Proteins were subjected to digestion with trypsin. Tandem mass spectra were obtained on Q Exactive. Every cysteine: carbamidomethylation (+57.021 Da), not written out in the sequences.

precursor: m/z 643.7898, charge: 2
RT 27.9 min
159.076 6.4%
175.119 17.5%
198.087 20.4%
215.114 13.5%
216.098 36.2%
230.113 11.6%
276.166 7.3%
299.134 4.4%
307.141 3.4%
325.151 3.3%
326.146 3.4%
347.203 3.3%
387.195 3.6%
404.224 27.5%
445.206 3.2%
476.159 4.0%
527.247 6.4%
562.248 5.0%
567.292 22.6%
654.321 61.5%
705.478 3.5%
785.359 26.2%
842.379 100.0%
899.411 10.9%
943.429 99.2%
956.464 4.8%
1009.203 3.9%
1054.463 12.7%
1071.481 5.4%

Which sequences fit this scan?
GASQTGMSYGATR
Match confidence: probable

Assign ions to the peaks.
159.076 -> int(AS), 175.119 -> y1, 198.087 -> b3-18, 216.098 -> b3, 230.113 -> int(QT), 276.166 -> y2, 326.146 -> b4-18, 347.203 -> y3, 387.195 -> y4-17, 404.224 -> y4, 445.206 -> b5, 527.247 -> y10-18^2+, 567.292 -> y5, 654.321 -> y6, 785.359 -> y7, 842.379 -> y8, 943.429 -> y9, 1054.463 -> y10-17, 1071.481 -> y10